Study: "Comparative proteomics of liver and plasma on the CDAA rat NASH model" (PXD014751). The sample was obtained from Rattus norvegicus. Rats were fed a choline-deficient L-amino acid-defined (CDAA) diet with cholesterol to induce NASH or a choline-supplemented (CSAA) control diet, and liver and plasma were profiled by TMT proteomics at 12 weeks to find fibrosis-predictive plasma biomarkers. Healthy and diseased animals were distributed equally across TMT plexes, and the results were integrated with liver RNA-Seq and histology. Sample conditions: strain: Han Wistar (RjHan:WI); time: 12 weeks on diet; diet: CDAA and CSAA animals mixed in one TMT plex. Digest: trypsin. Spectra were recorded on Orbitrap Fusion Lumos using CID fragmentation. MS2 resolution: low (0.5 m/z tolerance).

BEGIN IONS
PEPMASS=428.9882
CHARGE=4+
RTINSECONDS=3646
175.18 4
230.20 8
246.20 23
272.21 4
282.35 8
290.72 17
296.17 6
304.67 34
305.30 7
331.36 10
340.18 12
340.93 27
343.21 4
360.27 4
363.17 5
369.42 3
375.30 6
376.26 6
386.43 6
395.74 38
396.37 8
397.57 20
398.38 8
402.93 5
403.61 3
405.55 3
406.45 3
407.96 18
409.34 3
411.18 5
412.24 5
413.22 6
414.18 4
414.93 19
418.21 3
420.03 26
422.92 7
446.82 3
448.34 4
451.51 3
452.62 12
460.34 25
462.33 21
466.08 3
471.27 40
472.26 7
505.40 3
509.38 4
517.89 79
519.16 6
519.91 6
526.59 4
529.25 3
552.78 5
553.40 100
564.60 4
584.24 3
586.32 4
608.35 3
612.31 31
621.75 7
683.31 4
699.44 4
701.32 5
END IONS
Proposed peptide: [TMT6plex]-LQHADEEREK[TMT6plex]
Reliability: 0.99
Mods: a TMT 6/10/11-plex tag on the N-terminus and a TMT 6/10/11-plex tag on K10
Molecular formula: C67[13C]8H123N19[15N]2O24
Theoretical neutral mass: 1711.9259 Da
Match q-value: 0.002
Protein's organism: Rattus norvegicus
Cleavage: one end was not made by the enzyme
Order not fixed by the main ion series: E7-R8, E9-K10
Peak annotations: 553.40 y7++, 517.89 y6++, 471.27 b2, 395.74 y4++, 304.67 b3++, 460.34 y5++, 462.33 b6++, 397.57 b5++ or b8-H2O+++, 414.93 y8+++, 340.18 b4++, 331.36 y3++ or b4-H2O++, 472.26 b2 13C, 343.21 b1, 608.35 b3, 505.40 y2